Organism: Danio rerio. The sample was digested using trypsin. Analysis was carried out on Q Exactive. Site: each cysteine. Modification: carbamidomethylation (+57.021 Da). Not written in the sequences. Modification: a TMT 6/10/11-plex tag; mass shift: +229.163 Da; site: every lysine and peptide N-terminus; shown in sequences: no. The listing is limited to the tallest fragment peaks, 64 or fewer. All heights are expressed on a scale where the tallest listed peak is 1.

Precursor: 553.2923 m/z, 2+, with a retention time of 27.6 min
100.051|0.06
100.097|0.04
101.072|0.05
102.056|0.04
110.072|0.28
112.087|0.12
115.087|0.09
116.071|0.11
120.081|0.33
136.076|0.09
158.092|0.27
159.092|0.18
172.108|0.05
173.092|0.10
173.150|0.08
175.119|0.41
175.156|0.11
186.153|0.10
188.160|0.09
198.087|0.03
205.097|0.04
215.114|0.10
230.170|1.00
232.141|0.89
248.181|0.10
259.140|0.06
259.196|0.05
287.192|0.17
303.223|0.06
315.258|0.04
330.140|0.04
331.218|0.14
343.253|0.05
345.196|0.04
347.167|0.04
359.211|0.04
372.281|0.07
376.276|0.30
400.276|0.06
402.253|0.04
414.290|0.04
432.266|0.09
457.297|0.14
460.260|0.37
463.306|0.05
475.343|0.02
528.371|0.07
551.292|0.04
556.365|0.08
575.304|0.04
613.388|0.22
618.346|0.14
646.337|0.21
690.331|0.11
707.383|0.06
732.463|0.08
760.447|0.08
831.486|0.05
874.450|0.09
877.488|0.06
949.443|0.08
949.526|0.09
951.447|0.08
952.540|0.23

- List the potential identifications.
  TEWLDGR
Certainty: 99%

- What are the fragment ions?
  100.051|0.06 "?"
100.097|0.04 "?"
101.072|0.05 "?"
102.056|0.04 "Imm-E"
110.072|0.28 "?"
112.087|0.12 "Imm-R-NH3"
115.087|0.09 "?"
116.071|0.11 "?"
120.081|0.33 "?"
136.076|0.09 "?"
158.092|0.27 "y_1-NH3"
159.092|0.18 "Imm-W"
172.108|0.05 "?"
173.092|0.10 "?"
173.150|0.08 "?"
175.119|0.41 "y_1"
175.156|0.11 "?"
186.153|0.10 "?"
188.160|0.09 "?"
198.087|0.03 "?"
205.097|0.04 "?"
215.114|0.10 "y_2-NH3"
230.170|1.00 "tag ion"
232.141|0.89 "y_2"
248.181|0.10 "?"
259.140|0.06 "?"
259.196|0.05 "?"
287.192|0.17 "?"
303.223|0.06 "a_1"
315.258|0.04 "?"
330.140|0.04 "y_3-NH3"
331.218|0.14 "b_1"
343.253|0.05 "?"
345.196|0.04 "?"
347.167|0.04 "y_3"
359.211|0.04 "?"
372.281|0.07 "?"
376.276|0.30 "?"
400.276|0.06 "?"
402.253|0.04 "?"
414.290|0.04 "?"
432.266|0.09 "a_2"
457.297|0.14 "?"
460.260|0.37 "b_2"
463.306|0.05 "?"
475.343|0.02 "?"
528.371|0.07 "?"
551.292|0.04 "?"
556.365|0.08 "?"
575.304|0.04 "?"
613.388|0.22 "?"
618.346|0.14 "a_3"
646.337|0.21 "b_3"
690.331|0.11 "?"
707.383|0.06 "?"
732.463|0.08 "?"
760.447|0.08 "?"
831.486|0.05 "?"
874.450|0.09 "b_5"
877.488|0.06 "?"
949.443|0.08 "?"
949.526|0.09 "?"
951.447|0.08 "?"
952.540|0.23 "?"
Probable co-eluting peptide: GIGVGFATR [z=2] - b_2 400.276, b_3 457.297, y_5 551.292, b_4 556.365, b_5 613.388, y_7 707.383